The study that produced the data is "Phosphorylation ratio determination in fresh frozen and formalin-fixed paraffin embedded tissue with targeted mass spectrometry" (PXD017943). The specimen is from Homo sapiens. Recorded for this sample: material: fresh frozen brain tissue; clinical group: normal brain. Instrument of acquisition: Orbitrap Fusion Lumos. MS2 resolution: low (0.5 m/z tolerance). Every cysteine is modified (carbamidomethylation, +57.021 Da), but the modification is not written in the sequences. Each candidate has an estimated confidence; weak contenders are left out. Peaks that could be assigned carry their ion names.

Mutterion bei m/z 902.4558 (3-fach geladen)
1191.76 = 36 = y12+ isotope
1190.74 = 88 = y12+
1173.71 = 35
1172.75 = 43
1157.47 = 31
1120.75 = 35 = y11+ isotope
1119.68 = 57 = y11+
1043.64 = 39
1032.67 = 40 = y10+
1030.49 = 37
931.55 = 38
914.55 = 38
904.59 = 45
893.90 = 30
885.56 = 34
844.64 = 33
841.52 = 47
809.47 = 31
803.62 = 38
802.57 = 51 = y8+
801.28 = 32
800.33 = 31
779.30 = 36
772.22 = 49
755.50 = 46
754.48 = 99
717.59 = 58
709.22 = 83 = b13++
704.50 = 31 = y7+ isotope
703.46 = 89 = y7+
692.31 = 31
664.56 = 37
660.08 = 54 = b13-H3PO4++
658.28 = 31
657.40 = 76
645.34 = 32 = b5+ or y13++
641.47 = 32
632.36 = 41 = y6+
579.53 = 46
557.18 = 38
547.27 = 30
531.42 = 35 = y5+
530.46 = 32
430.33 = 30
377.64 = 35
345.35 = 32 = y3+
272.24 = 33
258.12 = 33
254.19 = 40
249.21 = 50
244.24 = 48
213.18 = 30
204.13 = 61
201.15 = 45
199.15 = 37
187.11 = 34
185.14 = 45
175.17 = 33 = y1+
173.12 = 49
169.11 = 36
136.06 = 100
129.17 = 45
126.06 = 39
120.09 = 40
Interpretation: S[+79.9663]IHNLGTILTTNAVASETVATGEGLR
Assignment confidence: 0.80
Competing matches: SIHNLGT[+79.9663]ILTTNAVASETVATGEGLR (0.15)
The fragments leave the site open.
Measured neutral mass: 2704.346 Da